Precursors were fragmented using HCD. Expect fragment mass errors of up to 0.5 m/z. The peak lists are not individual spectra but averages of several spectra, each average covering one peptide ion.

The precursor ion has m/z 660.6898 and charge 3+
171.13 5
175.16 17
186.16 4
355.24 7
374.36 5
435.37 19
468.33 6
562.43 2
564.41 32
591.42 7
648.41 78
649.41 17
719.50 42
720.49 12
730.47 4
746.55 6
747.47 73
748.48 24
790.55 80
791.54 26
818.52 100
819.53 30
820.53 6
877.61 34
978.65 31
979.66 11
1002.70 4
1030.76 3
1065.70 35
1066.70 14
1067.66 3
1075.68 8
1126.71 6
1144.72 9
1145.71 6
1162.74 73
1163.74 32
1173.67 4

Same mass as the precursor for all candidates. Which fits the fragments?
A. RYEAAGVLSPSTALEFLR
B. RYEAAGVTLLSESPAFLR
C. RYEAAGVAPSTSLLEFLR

Option C.

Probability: 0.99
Annotation: 175.16 [y1] | 435.37 [y3] | 564.41 [y4] | 790.55 [y6] | 877.61 [y7] | 978.65 [y8] | 1065.70 [y9] | 1162.74 [y10] | 591.42 [b5] | 648.41 [b6] | 747.47 [b7] | 374.36 [b7^2] | 818.52 [b8] | 1002.70 [b10] | 1144.72 [y10-H2O] | 730.47 [b7-NH3] | 1173.67 [b12-NH3] | 719.50 [a7] | 1075.68 [a11] | 649.41 [b6 M+1] | 748.48 [b7 M+1] | 791.54 [y6 M+1] | 819.53 [b8 M+1] | 979.66 [y8 M+1] | 1066.70 [y9 M+1] | 1163.74 [y10 M+1]